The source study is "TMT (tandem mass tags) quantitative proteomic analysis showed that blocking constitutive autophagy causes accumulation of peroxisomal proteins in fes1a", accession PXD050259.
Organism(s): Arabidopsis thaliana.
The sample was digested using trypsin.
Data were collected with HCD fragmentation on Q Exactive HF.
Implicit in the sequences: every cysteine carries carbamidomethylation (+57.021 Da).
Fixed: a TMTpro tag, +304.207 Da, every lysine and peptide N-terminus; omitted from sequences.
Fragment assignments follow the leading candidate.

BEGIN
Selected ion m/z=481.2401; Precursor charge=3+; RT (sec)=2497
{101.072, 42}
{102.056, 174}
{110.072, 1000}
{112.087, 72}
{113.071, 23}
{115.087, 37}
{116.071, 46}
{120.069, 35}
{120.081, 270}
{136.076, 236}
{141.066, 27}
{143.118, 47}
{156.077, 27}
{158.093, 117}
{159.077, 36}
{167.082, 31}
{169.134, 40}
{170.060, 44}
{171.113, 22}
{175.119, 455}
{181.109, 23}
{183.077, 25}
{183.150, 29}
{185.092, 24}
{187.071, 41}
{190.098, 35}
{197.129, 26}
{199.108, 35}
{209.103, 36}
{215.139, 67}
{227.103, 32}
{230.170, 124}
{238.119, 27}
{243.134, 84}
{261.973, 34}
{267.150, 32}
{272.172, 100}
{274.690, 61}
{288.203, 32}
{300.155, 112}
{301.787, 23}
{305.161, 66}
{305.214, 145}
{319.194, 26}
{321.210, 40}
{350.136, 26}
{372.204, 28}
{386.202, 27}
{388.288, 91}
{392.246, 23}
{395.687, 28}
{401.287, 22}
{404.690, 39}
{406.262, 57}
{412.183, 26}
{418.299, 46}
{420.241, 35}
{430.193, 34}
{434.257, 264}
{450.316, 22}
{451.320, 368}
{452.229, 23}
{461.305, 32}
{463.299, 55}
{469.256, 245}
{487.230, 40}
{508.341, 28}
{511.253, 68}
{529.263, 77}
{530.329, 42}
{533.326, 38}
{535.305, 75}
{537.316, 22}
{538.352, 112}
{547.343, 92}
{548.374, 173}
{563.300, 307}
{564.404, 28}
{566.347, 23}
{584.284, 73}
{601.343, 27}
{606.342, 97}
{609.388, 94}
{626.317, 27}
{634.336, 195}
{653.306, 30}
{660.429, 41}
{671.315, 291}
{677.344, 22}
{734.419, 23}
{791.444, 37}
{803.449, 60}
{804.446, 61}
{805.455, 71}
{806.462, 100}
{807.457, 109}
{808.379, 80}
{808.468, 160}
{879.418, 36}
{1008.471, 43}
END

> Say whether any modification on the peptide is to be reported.
No modifications to list.

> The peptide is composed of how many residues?
It contains 9 residues.

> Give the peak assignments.
* 175.12 = y1
* 469.26 = y3
* 584.28 = y4
* 671.32 = y5
* 808.38 = y6
* 404.69 = y6^2
* 879.42 = y7
* 434.26 = b1
* 563.30 = b2
* 634.34 = b3
* 386.20 = b4^2
* 487.23 = b6^2
* 158.09 = y1-NH3
* 305.16 = y2-NH3
* 452.23 = y3-NH3
* 653.31 = y5-H2O
* 395.69 = y6-H2O^2
* 406.26 = a1
* 535.31 = a2
* 606.34 = a3
* 181.11 = AH-CO internal
* 209.10 = AH internal
* 350.14 = SDF internal
* 102.06 = immonium E
* 110.07 = immonium H
* 112.09 = immonium R-NH3
* 120.08 = immonium F
* 305.21 = tag ion

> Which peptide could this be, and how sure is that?
EEAHSDFFR [near certain, 99%]

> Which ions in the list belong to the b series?
b1, b2, b3, b4 and b6.

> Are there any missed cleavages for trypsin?
Missed sites: 0.

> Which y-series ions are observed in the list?
y1, y3, y4, y5, y6 and y7.